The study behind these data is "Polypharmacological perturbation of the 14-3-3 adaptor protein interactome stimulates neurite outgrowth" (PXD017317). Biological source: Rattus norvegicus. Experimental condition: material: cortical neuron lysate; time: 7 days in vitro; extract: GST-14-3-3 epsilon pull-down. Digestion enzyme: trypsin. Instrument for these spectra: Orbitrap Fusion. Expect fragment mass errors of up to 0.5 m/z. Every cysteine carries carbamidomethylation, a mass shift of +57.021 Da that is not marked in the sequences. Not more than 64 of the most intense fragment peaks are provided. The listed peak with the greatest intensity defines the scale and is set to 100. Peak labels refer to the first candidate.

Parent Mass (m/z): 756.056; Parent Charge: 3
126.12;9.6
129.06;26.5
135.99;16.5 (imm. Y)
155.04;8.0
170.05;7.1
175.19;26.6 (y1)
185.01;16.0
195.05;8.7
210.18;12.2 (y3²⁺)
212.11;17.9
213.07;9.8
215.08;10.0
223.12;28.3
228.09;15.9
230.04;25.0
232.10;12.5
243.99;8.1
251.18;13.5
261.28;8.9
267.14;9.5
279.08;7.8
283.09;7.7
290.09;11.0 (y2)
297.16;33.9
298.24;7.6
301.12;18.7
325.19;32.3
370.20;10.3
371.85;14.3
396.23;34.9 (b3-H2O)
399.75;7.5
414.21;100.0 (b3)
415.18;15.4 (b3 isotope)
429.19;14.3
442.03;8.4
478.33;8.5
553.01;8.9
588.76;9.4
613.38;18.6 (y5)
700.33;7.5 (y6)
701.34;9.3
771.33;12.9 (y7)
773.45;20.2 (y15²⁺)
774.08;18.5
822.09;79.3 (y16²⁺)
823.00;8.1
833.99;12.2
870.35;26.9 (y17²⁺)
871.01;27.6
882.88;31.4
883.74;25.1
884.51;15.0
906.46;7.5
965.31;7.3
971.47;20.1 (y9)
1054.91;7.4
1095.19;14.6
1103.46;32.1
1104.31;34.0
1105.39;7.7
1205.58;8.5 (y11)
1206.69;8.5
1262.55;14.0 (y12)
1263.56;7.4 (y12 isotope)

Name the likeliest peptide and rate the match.
LYHLPPPSVGPHSIASPPEDR, 99%

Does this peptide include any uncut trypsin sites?
Zero missed sites.

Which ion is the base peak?
m/z 414.21 is b3: the first 3 residues (LYH), charge 1+.